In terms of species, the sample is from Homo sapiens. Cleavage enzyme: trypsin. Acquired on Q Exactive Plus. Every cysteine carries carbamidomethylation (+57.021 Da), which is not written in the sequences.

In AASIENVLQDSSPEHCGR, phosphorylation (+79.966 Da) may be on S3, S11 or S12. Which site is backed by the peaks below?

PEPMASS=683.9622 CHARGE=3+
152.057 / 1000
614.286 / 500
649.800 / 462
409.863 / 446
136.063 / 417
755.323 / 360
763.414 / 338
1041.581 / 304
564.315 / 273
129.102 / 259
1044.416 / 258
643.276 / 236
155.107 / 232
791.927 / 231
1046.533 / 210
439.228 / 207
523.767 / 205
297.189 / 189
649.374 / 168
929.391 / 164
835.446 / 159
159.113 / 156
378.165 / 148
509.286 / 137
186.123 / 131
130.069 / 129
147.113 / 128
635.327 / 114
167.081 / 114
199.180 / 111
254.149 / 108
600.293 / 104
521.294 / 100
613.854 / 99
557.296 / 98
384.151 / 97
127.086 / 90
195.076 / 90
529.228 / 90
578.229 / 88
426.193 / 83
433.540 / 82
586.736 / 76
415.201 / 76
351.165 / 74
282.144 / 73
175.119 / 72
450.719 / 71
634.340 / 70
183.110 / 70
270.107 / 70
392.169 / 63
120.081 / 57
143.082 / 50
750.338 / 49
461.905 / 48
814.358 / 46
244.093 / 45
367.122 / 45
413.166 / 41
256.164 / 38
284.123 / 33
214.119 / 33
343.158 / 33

Localized to S3: AAS(ph)IENVLQDSSPEHCGR. Looking at y10(2+) at 586.736, y11(2+) at 643.276 and y9 at 1044.416, the match is with S3, not with S11. S3 accounts for y10(2+) at 586.736, y11(2+) at 643.276 and y9 at 1044.416, which S12 cannot do.

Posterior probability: 0.99
Ion assignments: b2 = 143.082, y1 = 175.119, y6(2+) = 378.165, y3 = 392.169, y7-NH3(2+) = 413.166, y4 = 529.228, y10-NH3(2+) = 578.229, y10(2+) = 586.736, y11(2+) = 643.276, y6 = 755.323, y14(2+) = 814.358, y8 = 929.391, y9 = 1044.416